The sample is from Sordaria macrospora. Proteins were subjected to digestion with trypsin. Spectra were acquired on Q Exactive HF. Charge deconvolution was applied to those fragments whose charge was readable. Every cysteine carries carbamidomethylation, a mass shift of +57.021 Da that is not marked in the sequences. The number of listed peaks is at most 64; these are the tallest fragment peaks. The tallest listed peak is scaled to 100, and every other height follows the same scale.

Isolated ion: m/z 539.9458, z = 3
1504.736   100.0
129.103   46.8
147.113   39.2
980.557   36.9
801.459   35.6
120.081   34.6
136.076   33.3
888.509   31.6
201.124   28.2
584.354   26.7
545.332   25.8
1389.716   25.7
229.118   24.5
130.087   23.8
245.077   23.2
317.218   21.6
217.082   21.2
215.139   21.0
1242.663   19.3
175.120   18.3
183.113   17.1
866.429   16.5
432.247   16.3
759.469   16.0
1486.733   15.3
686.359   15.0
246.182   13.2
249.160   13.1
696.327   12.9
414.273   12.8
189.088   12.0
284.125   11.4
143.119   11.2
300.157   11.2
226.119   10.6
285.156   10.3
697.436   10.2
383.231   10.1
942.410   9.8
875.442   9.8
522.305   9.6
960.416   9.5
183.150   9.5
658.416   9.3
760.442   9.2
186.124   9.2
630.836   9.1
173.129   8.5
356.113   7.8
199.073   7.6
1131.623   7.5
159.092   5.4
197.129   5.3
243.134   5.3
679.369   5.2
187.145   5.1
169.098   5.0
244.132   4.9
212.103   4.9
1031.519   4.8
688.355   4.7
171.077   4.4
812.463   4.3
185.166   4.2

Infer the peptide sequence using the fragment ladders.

For the precursor at m/z 539.9458 in charge state 3+, the neutral mass is 1616.816 Da.

The y series is read from the C-terminus and starts from water plus a proton (19.018):
y1 147.113: +128.095 = K
y2 246.182: +99.069 = V
y3 317.218: +71.036 = A
y4 432.247: +115.029 = D
y5 545.332: +113.085 = L/I
y6 658.416: +113.084 = L/I
y7 759.469: +101.053 = T
y8 888.509: +129.040 = E
y10 1131.623: +243.114 = a gap, perhaps D + K, or G + W, or R + S
y12 1389.716: +258.093 = a gap consistent with E + E
y13 1504.736: +115.020 = D
Delta (MH+ - last y): 113.09 = L/I

b series | from N-terminus | start H+ (1.007):
b2 229.118: +228.111 = a gap, perhaps D + L/I, or E + V, or M + P
b 960.416: +731.298 = a gap (residues unknown)

Combined: LD[258.093 Da][243.114 Da]ETLLDAVK. These steps give only the mass of each gap. L is written for L/I.

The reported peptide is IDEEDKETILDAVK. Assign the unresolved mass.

Gap 258.093 -> EE (258.085)
Gap 243.114 -> DK (243.122)
Whole peptide: calculated 1616.814 Da, measured 1616.816.

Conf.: 99%
Marked peaks:
mz,ion
1504.74,y13
129.10,y1-18
147.11,y1
888.51,y8
201.12,a2
545.33,y5
1389.72,y12
229.12,b2
130.09,y1-17
245.08,int DE
317.22,y3
217.08,int DE-28
215.14,int TI
1242.66,y11-18
432.25,y4
759.47,y7
1486.73,y13-18
686.36,y12-18(2+)
246.18,y2
300.16,int LDA
942.41,b8-18
960.42,b8
658.42,y6
630.84,y11(2+)
1131.62,y10
197.13,int TI-18
187.15,int TI-28
244.13,int DK